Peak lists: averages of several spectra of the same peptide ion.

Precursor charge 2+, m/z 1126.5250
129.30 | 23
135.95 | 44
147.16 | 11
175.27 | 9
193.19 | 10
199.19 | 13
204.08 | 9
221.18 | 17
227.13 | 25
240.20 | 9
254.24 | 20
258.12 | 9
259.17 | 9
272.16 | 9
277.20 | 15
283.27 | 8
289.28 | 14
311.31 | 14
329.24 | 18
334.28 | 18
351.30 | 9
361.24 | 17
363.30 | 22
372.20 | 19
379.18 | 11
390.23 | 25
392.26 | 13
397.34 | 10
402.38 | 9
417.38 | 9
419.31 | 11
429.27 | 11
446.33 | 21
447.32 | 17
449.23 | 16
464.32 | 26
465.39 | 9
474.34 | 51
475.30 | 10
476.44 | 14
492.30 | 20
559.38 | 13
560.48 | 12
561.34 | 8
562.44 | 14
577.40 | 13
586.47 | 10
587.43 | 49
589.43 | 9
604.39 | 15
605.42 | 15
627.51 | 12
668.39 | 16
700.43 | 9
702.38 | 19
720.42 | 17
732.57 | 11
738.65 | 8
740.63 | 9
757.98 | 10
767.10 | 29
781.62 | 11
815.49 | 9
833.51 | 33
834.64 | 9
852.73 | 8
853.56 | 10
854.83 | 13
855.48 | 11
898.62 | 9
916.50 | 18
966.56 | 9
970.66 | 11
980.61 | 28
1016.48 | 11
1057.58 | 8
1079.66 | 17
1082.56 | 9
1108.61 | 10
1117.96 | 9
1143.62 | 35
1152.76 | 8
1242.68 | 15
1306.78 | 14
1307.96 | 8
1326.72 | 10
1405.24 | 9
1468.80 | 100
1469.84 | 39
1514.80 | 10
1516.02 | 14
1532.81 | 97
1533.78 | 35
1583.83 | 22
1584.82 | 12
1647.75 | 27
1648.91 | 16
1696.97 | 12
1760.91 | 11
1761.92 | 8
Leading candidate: GTLGYLDPEYYM(+15.99)TQQLSEK
Probability correct: 0.99
Not ruled out: -
Chemical formula: C100H150N22O35S
Calculated monoisotopic mass: 2251.0355 Da
Explained intensity: 43%
Bonds covered: 14 of 18
Order not fixed by the main ion series: G1-L3, P8-E9, S17-E18
Assigned peaks: 1532.81 -> y12; 474.34 -> b5-H2O; 587.43 -> b6-H2O; 1533.78 -> y12 iso1; 1143.62 -> y9; 833.51 -> y7; 767.10 -> y12++; 980.61 -> y8; 1647.75 -> y13; 464.32 -> a5; 363.30 -> y3; 492.30 -> b5; 254.24 -> b3-H2O; 702.38 -> b7-H2O; 329.24 -> b4; 720.42 -> b7; 1648.91 -> y13 iso1; 605.42 -> b6; 604.39 -> y5; 476.44 -> y4; 1306.78 -> y10; 311.31 -> b4-H2O; 577.40 -> a6; 732.57 -> y6; 1760.91 -> y14; 147.16 -> y1; 475.30 -> b5-H2O iso1; 1514.80 -> y12-H2O; 834.64 -> y7 iso1; 815.49 -> y7-H2O or y13-H2O++; 272.16 -> b3; 1307.96 -> y10 iso1; 1761.92 -> y14 iso1

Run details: The sample was sourced from Zea mays. Spectra were acquired by HCD fragmentation. The fragment scans are low resolution (about ±0.5 m/z).